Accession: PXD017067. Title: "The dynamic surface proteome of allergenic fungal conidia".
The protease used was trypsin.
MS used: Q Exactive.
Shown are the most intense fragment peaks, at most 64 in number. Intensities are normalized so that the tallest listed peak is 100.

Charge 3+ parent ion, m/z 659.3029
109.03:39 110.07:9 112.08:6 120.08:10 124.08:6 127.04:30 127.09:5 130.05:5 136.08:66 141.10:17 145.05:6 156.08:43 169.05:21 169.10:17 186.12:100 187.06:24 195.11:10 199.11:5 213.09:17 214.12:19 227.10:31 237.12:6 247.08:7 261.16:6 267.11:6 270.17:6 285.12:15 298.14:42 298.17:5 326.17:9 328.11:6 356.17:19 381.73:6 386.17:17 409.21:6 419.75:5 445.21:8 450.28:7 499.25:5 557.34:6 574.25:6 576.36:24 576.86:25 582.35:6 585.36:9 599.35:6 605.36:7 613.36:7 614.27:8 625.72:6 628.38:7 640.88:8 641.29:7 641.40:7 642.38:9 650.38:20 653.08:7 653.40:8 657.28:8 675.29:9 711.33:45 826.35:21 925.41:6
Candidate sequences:
#1 NVPEAFETYVDPDLTEH [very strong]
PTMs: none
Calculated monoisotopic mass: 1974.8847 Da
Error: +1.1 ppm
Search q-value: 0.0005
From protein: SnoaL-like domain-containing protein (AFUA_4G09280, Q4WPH5)
Location: 67-83
Peptide ends: one end was not made by the enzyme
Stretches of unproven order: N1-V2, P3-Y9
Matched peaks: 110.07 -> imm H; 120.08 -> imm F; 136.08 -> imm Y; 156.08 -> y(1)+; 186.12 -> a(2)+; 199.11 -> int PE-CO; 213.09 -> int DP; 214.12 -> b(2)+; 227.10 -> int PE; 267.11 -> y(2)-H2O+; 285.12 -> y(2)+; 298.14 -> int PEA; 326.17 -> int VPE; 328.11 -> int DPD; 356.17 -> y(6)++; 386.17 -> y(3)+; 445.21 -> int PEAF; 499.25 -> y(4)+; 574.25 -> int PEAFE; 614.27 -> y(5)+; 641.29 -> b(6)-NH3+; 711.33 -> y(6)+; 826.35 -> y(7)+; 925.41 -> y(8)+